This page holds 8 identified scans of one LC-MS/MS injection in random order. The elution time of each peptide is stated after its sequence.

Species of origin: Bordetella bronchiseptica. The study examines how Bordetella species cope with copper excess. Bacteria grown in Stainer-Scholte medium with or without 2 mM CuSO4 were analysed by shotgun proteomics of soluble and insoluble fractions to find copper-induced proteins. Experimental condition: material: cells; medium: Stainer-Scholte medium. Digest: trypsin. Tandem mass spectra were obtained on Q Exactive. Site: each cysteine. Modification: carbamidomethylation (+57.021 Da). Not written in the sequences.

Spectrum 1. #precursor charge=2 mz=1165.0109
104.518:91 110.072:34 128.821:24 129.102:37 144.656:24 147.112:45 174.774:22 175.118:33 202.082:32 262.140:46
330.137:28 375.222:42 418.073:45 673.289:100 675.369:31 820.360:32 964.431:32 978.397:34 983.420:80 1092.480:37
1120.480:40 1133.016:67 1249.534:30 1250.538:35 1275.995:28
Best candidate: TREGNDFYHEM[Oxidation]EESNVLDK 0.99
Explained peaks:
mz,ion
673.289,b6
983.420,b8
262.140,y2
147.112,y1
375.222,y3
1120.480,b9
1092.480,a9
129.102,y1-H2O
1250.538,b10 isotope
110.072,imm. H
202.082,SN internal
820.360,b7
675.369,y6
1249.534,b10
Retention time: 92.0 min

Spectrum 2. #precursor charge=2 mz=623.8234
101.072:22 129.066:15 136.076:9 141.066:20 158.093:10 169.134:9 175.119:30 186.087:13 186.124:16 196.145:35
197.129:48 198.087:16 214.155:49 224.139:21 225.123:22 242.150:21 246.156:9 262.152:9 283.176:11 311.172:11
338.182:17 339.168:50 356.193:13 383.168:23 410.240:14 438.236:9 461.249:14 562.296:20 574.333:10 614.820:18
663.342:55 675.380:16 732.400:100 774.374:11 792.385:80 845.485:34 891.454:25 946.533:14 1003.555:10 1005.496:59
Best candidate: QLNVETTAQSR 0.99
Explained peaks:
mz,ion
792.385,y7
1005.496,y9
663.342,y6
339.168,b3-NH3
214.155,a2
175.119,y1
891.454,y8
225.123,b2-NH3
101.072,a1
242.150,b2
224.139,b2-H2O
562.296,y5
614.820,prec-H2O^2+
338.182,b3-H2O
461.249,y4
356.193,b3
774.374,y7-H2O
158.093,y1-NH3
438.236,b4-NH3
262.152,y2
Further peaks fit a co-eluting peptide: GGAGGTIGTTQVAR, 2+, precursor 623.33. Ions: b3 186.087, y2 246.156, y5 574.333, y6 675.380, y7 732.400, y8 845.485, y9 946.533, y10 1003.555
Retention time: 61.4 min

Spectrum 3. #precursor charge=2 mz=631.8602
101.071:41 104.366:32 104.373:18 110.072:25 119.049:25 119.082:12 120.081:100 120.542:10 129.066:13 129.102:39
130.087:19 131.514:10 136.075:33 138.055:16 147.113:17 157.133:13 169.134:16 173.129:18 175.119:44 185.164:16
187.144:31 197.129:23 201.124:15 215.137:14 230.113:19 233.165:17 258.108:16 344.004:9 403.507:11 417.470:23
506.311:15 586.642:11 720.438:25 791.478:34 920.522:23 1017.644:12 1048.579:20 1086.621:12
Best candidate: LTQEATLFALR 0.99
Explained peaks:
mz,ion
120.081,imm. F
175.119,y1
101.071,imm. Q
791.478,y7
187.144,a2
720.438,y6
920.522,y8
197.129,b2-H2O
1048.579,y9
506.311,y4
215.137,b2
Retention time: 167.0 min

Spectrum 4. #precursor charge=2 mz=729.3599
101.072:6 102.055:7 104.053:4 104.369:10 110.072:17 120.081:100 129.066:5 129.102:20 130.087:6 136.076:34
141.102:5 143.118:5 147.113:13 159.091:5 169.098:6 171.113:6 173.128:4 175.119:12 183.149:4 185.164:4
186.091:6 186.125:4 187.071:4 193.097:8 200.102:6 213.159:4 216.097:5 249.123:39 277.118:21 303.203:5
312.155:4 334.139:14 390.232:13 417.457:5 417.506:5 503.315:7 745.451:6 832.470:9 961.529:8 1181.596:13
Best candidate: FEGYESLELSGVK 0.99
Explained peaks:
mz,ion
120.081,imm. F
249.123,a2
136.076,imm. Y
277.118,b2
129.102,y1-H2O
334.139,b3
1181.596,y11
390.232,y4
147.113,y1
832.470,y8
961.529,y9
102.055,imm. E
503.315,y5
745.451,y7
130.087,y1-NH3
303.203,y3
187.071,EG internal
Retention time: 165.3 min

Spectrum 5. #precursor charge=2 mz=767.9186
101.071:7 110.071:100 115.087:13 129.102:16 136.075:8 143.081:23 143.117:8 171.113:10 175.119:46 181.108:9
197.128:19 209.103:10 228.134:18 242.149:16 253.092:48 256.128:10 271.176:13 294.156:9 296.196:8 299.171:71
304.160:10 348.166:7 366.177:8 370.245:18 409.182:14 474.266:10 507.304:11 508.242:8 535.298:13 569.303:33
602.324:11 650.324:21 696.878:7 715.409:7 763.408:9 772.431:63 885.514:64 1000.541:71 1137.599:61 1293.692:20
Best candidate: AAVGVHDIGLQAVER 0.99
Explained peaks:
mz,ion
110.071,imm. H
299.171,b4
1000.541,y9
885.514,y8
772.431,y7
1137.599,y10
253.092,HD internal
175.119,y1
569.303,y10^2+
143.081,b2
650.324,b7
1293.692,y12
228.134,AVG internal
242.149,b3
409.182,GVHD internal
115.087,a2
271.176,a4
535.298,b6
602.324,y5
507.304,a6
474.266,y4
304.160,y2
171.113,AV internal
294.156,GVH internal
763.408,b8
366.177,HDI internal
143.117,AV-CO internal
715.409,y6
101.071,imm. Q
696.878,y13^2+
Retention time: 122.6 min

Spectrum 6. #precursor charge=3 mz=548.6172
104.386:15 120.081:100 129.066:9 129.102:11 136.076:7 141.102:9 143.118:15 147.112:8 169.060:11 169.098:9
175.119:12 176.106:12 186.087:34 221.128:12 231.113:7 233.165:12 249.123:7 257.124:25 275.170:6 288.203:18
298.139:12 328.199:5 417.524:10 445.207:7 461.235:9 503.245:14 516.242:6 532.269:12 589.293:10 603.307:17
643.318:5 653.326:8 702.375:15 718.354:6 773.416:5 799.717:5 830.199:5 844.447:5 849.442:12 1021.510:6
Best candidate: GQAVPAEFAAVAAGEGAK 0.99
Explained peaks:
mz,ion
120.081,imm. F
186.087,b2
257.124,b3
603.307,y7
702.375,y8
298.139,PAE internal
532.269,y6
169.060,b2-NH3
129.102,y1-H2O
129.066,AG internal
169.098,PA internal
141.102,PA-CO internal
461.235,y5
653.326,b7
147.112,y1
445.207,PAEF internal
275.170,y3
516.242,PAEFA internal
773.416,y9
844.447,y10
Retention time: 158.2 min

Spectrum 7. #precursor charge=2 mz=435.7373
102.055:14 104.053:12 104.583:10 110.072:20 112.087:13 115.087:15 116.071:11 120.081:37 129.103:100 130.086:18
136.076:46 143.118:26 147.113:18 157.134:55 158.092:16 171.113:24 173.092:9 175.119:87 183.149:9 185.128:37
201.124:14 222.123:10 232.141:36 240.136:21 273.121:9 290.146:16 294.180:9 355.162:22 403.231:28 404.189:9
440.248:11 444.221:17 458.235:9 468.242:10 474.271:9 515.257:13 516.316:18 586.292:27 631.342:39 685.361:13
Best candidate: [Gln->pyro-Glu]-QKDIIDR 0.99
Explained peaks:
mz,ion
175.119,y1
631.342,y5
403.231,y3
355.162,b3
240.136,b2
516.316,y4
290.146,y2
158.092,y1-NH3
112.087,imm. R-NH3
440.248,a4
222.123,b2-H2O
468.242,b4
273.121,y2-NH3
Retention time: 67.6 min

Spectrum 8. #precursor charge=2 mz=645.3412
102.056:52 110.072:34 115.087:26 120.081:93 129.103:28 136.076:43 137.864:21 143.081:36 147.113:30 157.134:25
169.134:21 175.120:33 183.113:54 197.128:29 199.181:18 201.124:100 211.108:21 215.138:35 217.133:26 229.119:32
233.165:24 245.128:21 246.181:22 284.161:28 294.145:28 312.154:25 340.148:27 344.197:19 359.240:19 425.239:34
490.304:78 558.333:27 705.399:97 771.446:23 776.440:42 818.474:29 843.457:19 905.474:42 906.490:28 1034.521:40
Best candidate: AALEEAFAQIAR 0.90
Explained peaks:
mz,ion
705.399,y6
120.081,imm. F
102.056,imm. E
905.474,y8
776.440,y7
1034.521,y9
143.081,b2
175.120,y1
558.333,y5
115.087,a2
359.240,y3
Retention time: 178.7 min